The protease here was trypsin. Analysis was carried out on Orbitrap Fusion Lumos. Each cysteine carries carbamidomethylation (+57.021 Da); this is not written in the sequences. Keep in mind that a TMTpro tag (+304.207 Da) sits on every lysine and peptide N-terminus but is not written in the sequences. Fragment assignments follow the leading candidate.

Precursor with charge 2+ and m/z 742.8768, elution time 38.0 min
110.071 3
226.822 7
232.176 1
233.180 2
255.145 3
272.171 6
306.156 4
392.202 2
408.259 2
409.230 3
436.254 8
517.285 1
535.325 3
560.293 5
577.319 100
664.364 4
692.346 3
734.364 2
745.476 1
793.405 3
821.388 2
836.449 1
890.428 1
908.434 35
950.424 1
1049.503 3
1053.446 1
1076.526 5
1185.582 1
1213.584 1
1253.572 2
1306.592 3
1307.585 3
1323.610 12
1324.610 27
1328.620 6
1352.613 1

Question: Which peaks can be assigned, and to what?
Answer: {"272.17": "y2", "409.23": "y3", "577.32": "y5", "692.35": "y6", "821.39": "y7", "950.42": "y8", "1049.50": "y9", "436.25": "b1", "535.33": "b2", "664.36": "b3", "793.41": "b4", "908.43": "b5", "1076.53": "b7", "1213.58": "b8", "255.15": "y2-NH3", "392.20": "y3-NH3", "560.29": "y5-NH3", "890.43": "b5-H2O", "408.26": "a1", "1185.58": "a8", "734.36": "precursor-NH3++", "306.16": "int(PAH)", "110.07": "imm H"}

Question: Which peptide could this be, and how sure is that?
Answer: MVEEDPAHPR
Assignment confidence: 0.99

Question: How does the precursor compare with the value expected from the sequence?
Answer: The computed m/z is 742.8780; the error is therefore -1.6 ppm.

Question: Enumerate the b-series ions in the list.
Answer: b1, b2, b3, b4, b5, b7 and b8.

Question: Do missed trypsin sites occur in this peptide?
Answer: No missed cleavages.

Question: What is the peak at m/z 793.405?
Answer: m/z 793.405 represents b4, namely the first 4 residues (MVEE), charge 1+.